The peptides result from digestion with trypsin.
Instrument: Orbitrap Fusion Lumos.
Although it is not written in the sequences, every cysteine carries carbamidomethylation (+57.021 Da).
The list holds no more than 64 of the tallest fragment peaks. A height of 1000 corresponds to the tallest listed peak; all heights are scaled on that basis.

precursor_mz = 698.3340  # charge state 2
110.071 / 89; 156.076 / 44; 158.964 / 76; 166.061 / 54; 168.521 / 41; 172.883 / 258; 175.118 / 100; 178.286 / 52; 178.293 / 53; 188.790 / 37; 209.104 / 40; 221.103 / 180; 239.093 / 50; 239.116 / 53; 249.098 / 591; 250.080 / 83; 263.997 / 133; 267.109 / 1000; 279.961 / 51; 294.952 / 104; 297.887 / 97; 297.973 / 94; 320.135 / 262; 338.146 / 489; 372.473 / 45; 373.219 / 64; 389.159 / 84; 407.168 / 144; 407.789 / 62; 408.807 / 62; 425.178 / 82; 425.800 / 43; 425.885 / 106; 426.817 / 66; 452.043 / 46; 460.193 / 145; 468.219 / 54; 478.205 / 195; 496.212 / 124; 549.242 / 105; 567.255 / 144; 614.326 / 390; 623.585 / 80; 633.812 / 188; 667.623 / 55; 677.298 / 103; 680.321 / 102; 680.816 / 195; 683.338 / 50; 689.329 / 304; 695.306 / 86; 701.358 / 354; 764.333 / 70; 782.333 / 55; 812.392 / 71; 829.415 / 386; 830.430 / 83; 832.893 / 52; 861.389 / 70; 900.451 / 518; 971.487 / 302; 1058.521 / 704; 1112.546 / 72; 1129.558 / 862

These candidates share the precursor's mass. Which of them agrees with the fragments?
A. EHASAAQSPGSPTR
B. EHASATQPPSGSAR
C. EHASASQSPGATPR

EHASAAQSPGSPTR, option A. b and y ion matches: 16 for A, 10 for B and 11 for C.

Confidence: near certain
Annotation: 110.071 is imm. H, 175.118 is y1, 209.104 is internal HA, 239.116 is a2, 249.098 is b2-H2O, 267.109 is b2, 320.135 is b3-H2O, 338.146 is b3, 373.219 is y3, 407.168 is b4-H2O, 425.178 is b4, 460.193 is b10-NH3²⁺, 468.219 is a5, 478.205 is b5-H2O, 496.212 is b5, 549.242 is b6-H2O, 567.255 is b6, 614.326 is y6, 633.812 is y13²⁺, 677.298 is b7-H2O, 689.329 is parent-H2O²⁺, 695.306 is b7, 701.358 is y7, 764.333 is b8-H2O, 812.392 is y8-NH3, 829.415 is y8, 861.389 is b9-H2O, 900.451 is y9, 971.487 is y10, 1058.521 is y11, 1129.558 is y12